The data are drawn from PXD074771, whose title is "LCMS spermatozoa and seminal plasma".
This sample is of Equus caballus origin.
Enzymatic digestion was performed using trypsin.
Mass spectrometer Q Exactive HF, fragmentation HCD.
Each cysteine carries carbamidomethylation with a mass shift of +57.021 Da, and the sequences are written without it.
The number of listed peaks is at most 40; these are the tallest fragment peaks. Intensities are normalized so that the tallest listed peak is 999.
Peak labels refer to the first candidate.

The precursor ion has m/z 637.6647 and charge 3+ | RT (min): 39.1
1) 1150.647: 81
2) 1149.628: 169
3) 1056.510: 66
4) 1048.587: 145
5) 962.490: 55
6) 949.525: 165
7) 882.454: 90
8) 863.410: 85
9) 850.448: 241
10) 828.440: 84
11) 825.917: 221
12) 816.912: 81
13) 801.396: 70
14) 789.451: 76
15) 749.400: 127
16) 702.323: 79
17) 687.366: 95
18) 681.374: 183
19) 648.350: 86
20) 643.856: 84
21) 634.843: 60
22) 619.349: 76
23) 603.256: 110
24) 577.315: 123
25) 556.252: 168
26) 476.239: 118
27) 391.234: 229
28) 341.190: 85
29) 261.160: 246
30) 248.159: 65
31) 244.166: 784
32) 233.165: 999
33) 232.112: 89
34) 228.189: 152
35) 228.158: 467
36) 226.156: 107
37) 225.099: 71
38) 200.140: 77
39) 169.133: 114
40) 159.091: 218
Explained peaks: y2 +PK at 244.166 | y3 +F at 391.234 | y4 +W at 577.315 | y5 +A at 648.350 | y6 +T at 749.400 | y7 +T at 850.448 | y8 +V at 949.525 | y9 +V at 1048.587 | y10 +T at 1149.628 | y11^2 +H at 643.856 | y12^2 +S at 687.366 | y14^2 +NY at 825.917 | y15^2 +L at 882.454 | b2 +FL at 261.160 | b7 at 863.410 | y2-H2O at 226.156 | y11-H2O^2 at 634.843 | y14-H2O^2 at 816.912 | a2 at 233.165 | int. SH at 225.099 | imm(W) at 159.091
Shortlist: {"FLNYSHTVVTTAWFPK": "99%"}
Modified residues: none; Elemental formula: C93H131N21O23; Theoretical neutral mass: 1909.9727 Da; Mass error: -0.2 ppm; Bonds covered: 13 of 15; Termini: one end was not made by the enzyme; Residues the ladder does not order: N3-Y4, P15-K16